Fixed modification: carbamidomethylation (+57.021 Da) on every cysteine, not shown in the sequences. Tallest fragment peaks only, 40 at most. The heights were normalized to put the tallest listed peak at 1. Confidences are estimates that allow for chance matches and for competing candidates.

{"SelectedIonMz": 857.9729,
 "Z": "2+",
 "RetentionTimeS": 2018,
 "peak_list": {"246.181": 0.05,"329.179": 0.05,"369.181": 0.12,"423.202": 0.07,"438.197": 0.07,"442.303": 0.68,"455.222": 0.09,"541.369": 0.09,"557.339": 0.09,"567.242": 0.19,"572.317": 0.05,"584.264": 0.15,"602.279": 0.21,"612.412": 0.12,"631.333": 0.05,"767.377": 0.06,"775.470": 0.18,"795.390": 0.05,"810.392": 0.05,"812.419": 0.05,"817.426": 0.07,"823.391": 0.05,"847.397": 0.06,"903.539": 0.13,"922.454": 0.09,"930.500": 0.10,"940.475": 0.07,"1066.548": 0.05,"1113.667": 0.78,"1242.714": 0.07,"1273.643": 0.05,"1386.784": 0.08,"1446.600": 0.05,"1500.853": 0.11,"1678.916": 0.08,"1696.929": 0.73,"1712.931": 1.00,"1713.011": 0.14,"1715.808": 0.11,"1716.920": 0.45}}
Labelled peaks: 1113.667 y10+, 442.303 y4+, 602.279 b6+, 775.470 y7+, 584.264 b6-H2O+, 903.539 y8+, 369.181 b4-NH3+, 612.412 y6+, 922.454 b9-H2O+, 557.339 y10++, 455.222 b5-H2O+, 541.369 y5+, 1386.784 y13+, 1242.714 y11+, 940.475 b9+, 329.179 b3+, 246.181 y2+, 812.419 b8+, 795.390 b8-NH3+, 1273.643 b12+
Candidate sequences:
- QSLGSEPIQYAVPVVK [99%]
Modifications: none
Chemical formula: C78H127N19O24
Intensity explained: 48%
Cleavages seen: 9 of 15
From protein: Unconventional myosin-Ic (Myo1c, Q9WTI7)
Taxon: Mus musculus
Termini: one end was not made by the enzyme

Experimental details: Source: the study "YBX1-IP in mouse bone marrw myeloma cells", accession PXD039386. This sample is of Mus musculus origin. Experimental condition: material: bone marrow myeloma cells; treatment: immunoprecipitation with anti-YBX1 antibody; extract: YBX1 immunoprecipitate, in-gel trypsin digest. Digestion was done with trypsin. Tandem mass spectra were obtained on Q Exactive HF by means of CID fragmentation.